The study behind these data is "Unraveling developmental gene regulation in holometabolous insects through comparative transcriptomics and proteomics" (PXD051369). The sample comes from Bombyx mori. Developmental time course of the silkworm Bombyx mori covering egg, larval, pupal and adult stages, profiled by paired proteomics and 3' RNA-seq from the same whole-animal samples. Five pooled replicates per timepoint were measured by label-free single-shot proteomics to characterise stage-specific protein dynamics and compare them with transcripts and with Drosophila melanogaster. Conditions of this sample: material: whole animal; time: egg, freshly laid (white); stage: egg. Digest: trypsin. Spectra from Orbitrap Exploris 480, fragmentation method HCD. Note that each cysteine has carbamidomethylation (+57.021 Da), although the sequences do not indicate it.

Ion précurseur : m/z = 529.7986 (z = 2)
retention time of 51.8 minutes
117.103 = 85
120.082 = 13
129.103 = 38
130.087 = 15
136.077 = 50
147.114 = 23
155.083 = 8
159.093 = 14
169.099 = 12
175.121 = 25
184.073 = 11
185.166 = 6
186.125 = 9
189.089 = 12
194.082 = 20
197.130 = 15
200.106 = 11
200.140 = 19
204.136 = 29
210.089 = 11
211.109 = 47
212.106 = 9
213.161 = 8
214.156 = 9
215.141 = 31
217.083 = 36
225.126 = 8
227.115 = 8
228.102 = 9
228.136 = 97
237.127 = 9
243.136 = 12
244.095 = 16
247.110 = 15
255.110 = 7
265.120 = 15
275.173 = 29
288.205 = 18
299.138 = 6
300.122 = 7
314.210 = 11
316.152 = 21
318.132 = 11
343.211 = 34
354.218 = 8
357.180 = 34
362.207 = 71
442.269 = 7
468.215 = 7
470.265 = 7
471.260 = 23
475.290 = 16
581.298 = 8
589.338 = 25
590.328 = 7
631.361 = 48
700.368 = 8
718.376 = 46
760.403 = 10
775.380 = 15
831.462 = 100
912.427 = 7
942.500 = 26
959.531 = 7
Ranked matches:
#1 VQLENISAGK (confident, 99%)
Formula: C45H79N13O16
Error: +5.5 ppm
Matched intensity: 54%
Bond coverage: 9 of 9
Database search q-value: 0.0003
Stretches of unproven order: none
Peak identities: 129.103 = y1-18, 130.087 = y1-17, 147.114 = y1, 186.125 = y2-18, 200.140 = a2, 204.136 = y2, 211.109 = b2-17, 215.141 = internal-LE-28, 225.126 = internal-LE-18, 228.136 = b2, 243.136 = internal-LE, 244.095 = internal-EN, 275.173 = y3, 357.180 = internal-LEN, 362.207 = y4, 442.269 = a4, 470.265 = b4, 471.260 = y9-18^2, 475.290 = y5, 589.338 = y6, 700.368 = y7-18, 718.376 = y7, 831.462 = y8, 942.500 = y9-17, 959.531 = y9